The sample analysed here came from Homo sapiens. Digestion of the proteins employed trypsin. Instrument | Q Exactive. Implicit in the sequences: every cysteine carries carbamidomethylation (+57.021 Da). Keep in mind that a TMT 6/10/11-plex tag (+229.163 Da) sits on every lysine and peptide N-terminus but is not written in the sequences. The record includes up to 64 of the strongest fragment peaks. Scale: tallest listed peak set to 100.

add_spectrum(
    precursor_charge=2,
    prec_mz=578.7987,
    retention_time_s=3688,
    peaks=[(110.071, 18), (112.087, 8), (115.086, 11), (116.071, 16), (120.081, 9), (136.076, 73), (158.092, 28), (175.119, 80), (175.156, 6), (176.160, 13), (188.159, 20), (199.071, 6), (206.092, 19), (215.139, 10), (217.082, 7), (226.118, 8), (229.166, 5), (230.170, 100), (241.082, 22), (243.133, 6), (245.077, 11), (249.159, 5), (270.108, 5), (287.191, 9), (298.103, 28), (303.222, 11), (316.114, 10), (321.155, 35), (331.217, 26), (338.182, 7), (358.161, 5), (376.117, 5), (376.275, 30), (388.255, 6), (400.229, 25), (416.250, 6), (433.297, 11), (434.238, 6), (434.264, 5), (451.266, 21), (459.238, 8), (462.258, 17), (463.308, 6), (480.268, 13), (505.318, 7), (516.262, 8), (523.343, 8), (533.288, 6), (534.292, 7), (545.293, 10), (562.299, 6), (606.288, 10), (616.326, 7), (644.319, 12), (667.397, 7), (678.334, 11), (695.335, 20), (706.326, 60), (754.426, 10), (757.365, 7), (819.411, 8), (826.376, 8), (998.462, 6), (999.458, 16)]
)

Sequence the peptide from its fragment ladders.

The precursor sits at m/z 578.7987 with charge 2+, so the neutral mass is 1155.583 Da.

y series read C-terminus first; origin at water plus a proton (19.018):
y1 175.119: +156.101 = R
y2 338.182: +163.063 = Y
y3 451.266: +113.084 = L/I
y5 695.335: +244.069 = perhaps D + E, or M(+15.99) + P (order unknown)
y6 826.376: +131.041 = M
Last y -> MH+ (whole peptide): 330.21 = T with the terminal +229.16

Take a proton (1.007) as the start and read the b series from the N-terminus:
b1 331.217: +330.210 = T with the terminal +229.16
b2 462.258: +131.041 = M
b4 706.326: +244.068 = perhaps D + E (order unknown)
b5 819.411: +113.085 = L/I
Beyond the last b ion, up to the whole peptide (MH+, less water): 319.17 = perhaps R + Y (order unknown)

These singly charged ions give only part of the sequence: TM[244.068 Da]LYR. Read L as L or I.

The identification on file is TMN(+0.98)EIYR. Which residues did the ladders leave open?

- N(+0.98)E: calculated 244.070, observed 244.068
The peptide's calculated mass is 1155.580 Da.

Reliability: 95%
Assignments: 112.087 R-NH3 immonium; 136.076 Y immonium; 158.092 y1-NH3; 175.119 y1; 215.139 internal EI-CO; 217.082 internal N(+0.98)E-CO; 230.170 tag ion; 243.133 internal EI; 245.077 internal N(+0.98)E; 303.222 a1; 321.155 y2-NH3; 331.217 b1; 338.182 y2; 358.161 internal N(+0.98)EI; 376.117 internal MN(+0.98)E; 434.238 y3-NH3; 434.264 a2; 451.266 y3; 462.258 b2; 562.299 y4-H2O; 678.334 a4; 695.335 y5; 706.326 b4; 819.411 b5; 826.376 y6